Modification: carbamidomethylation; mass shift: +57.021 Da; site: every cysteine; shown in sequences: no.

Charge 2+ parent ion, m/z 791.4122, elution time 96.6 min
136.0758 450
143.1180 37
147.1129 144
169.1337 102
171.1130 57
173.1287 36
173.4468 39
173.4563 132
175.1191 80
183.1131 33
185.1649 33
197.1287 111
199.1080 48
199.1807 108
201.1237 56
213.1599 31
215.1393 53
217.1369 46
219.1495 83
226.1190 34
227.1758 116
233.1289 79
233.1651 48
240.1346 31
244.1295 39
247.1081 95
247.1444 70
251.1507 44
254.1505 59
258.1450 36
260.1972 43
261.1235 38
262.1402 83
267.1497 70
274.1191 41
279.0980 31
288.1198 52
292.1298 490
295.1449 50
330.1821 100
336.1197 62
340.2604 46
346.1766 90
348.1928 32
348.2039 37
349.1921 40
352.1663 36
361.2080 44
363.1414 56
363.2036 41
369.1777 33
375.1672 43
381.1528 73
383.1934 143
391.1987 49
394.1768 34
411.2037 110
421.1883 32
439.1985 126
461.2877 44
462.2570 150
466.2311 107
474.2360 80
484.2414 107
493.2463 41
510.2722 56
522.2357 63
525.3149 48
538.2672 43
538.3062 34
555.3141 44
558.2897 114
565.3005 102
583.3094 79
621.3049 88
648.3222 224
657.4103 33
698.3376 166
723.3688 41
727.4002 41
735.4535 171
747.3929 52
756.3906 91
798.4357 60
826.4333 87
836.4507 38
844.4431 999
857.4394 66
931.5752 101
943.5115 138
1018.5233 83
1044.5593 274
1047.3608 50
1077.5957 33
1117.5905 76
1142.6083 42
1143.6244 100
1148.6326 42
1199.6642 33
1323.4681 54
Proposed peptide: SGFFVTVPVGETVDK
Certainty: 0.99
Monoisotopic mass: 1580.8086 Da; Precursor error: +0.8 ppm; Bonds covered: 11 of 14; Source protein: Aminotransferase (HMPREF0397_0747, D5RC12); Protein positions: 354-368; Precursor neutral mass: 1580.810 Da
Assigned peaks: y1 147.11, y2-H2O 244.13, internal PVG 254.15, y2 262.14, b3-H2O 274.12, internal GET 288.12, b3 292.13, internal FVT-H2O 330.18, internal FVT 348.19, internal GFF 352.17, y3 361.21, internal PVGE 383.19, a4 411.20, b4-H2O 421.19, b4 439.20, y4 462.26, internal PVGET 484.24, a5 510.27, b5 538.27, internal PVGETV 583.31, b6-H2O 621.30, y6 648.32, y7 747.39, y8-H2O 826.43, y8 844.44, y9 943.51, y10 1044.56, y11 1143.62

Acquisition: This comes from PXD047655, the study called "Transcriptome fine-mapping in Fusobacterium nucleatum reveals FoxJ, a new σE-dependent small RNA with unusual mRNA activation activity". Organism of origin: Fusobacterium nucleatum subsp. nucleatum ATCC 23726. Sample details: strain: ATCC 23726; material: cells; genome: NZ_CP028109.1. enzyme=trypsin. Tandem mass spectra were obtained on Orbitrap Fusion by means of HCD fragmentation.